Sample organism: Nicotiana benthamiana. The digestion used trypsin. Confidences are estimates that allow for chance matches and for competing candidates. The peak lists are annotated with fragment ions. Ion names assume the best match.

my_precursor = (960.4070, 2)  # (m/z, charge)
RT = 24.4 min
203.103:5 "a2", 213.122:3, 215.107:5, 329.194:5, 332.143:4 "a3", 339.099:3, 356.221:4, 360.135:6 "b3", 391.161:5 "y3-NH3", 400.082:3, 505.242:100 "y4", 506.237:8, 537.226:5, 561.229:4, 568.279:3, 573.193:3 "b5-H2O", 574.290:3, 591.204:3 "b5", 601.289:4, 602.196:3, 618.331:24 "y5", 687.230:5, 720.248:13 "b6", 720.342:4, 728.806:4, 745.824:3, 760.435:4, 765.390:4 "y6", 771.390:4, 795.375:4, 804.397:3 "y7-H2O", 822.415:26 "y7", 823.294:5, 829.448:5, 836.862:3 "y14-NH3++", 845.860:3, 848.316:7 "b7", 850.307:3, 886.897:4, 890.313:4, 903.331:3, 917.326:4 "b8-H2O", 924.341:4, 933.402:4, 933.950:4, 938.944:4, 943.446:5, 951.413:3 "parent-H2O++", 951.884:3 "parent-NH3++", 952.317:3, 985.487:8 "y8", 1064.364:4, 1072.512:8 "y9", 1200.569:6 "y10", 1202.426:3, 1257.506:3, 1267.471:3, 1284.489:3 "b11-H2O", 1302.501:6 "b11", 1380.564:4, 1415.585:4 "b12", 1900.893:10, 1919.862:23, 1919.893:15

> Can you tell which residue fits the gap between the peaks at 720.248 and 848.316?
That is a gap of 128.068, so it matches glutamine (Q) (residue mass 128.059).

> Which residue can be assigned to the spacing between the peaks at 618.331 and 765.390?
The residue mass of phenylalanine (F) is 147.068, which matches the gap of 147.059.

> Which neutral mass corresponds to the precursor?
Multiplying (m/z − 1.00728) by 2 gives a neutral mass of 1918.799 Da.

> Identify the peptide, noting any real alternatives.
TEEAC[+57.0215]EQSYGFLPC[+57.0215]TK
Match confidence: near certain, 99%

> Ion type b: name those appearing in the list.
b3, b5, b6, b7, b11 and b12.

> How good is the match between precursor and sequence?
Referenced to the computed m/z of 960.4111, the error is -4.3 ppm.

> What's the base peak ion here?
The identity of the m/z 505.242 peak is y4: the last 4 residues (PCTK), charge 1+.